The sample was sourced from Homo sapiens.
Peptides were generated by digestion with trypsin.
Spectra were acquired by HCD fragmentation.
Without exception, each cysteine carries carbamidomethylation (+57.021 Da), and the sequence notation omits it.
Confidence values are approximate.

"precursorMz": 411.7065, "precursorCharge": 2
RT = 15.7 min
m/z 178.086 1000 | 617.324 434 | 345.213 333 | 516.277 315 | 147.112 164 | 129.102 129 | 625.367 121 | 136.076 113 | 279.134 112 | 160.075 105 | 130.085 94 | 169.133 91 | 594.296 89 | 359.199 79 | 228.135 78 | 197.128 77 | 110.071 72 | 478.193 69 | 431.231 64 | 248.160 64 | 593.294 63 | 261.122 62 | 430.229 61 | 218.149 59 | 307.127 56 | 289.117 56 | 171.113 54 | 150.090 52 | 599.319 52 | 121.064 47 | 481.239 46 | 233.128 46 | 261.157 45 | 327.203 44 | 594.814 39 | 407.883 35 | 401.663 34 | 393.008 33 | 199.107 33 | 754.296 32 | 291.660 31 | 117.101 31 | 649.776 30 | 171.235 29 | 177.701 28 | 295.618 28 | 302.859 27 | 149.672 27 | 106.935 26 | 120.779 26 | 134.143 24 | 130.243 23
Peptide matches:
* (ac)-YTGNPTK (confidence 99%)
Error: +7.9 ppm
Backbone bonds with an ion: 5 of 6
Source protein: Prenylcysteine oxidase 1 (PCYOX1, Q9UHG3)
Location: 285-291
Taxon: Homo sapiens
Order not shown by the fragments: G3-N4
Annotation:
m/z 178.086 1000 <a1> | 617.324 434 <y6> | 345.213 333 <y3> | 516.277 315 <y5> | 147.112 164 <y1> | 129.102 129 <y1-18> | 625.367 121 <none> | 136.076 113 <immonium Y> | 279.134 112 <a2> | 160.075 105 <none> | 130.085 94 <y1-17> | 169.133 91 <none> | 594.296 89 <none> | 359.199 79 <none> | 228.135 78 <none> | 197.128 77 <none> | 110.071 72 <none> | 478.193 69 <b4> | 431.231 64 <none> | 248.160 64 <y2> | 593.294 63 <none> | 261.122 62 <none> | 430.229 61 <none> | 218.149 59 <none> | 307.127 56 <b2> | 289.117 56 <b2-18> | 171.113 54 <internal-PT-28> | 150.090 52 <none> | 599.319 52 <y6-18> | 121.064 47 <none> | 481.239 46 <none> | 233.128 46 <none> | 261.157 45 <none> | 327.203 44 <y3-18> | 594.814 39 <none> | 407.883 35 <none> | 401.663 34 <none> | 393.008 33 <none> | 199.107 33 <internal-PT> | 754.296 32 <none> | 291.660 31 <none> | 117.101 31 <none> | 649.776 30 <none> | 171.235 29 <none> | 177.701 28 <none> | 295.618 28 <none> | 302.859 27 <none> | 149.672 27 <none> | 106.935 26 <none> | 120.779 26 <none> | 134.143 24 <none> | 130.243 23 <none>